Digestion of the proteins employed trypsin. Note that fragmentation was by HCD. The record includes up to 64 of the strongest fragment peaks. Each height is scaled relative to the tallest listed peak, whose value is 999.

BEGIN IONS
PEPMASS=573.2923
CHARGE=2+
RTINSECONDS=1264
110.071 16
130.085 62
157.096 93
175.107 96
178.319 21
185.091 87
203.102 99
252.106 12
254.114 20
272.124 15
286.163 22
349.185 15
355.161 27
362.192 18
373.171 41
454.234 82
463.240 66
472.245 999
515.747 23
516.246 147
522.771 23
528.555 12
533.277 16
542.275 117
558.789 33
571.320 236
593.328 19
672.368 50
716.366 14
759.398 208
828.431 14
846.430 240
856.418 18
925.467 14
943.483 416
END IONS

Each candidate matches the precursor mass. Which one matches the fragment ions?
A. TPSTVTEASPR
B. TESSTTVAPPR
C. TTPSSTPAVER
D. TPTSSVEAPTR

Answer: C

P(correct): 99%
Matched peaks: 175.107 -> a2, 185.091 -> b2-H2O, 203.102 -> b2, 254.114 -> internal PSS-H2O, 272.124 -> internal PSS, 286.163 -> y5^2, 373.171 -> internal TPSS, 463.240 -> y9-H2O^2, 472.245 -> y9^2, 522.771 -> y10^2, 571.320 -> y5, 672.368 -> y6, 759.398 -> y7, 846.430 -> y8, 925.467 -> y9-H2O, 943.483 -> y9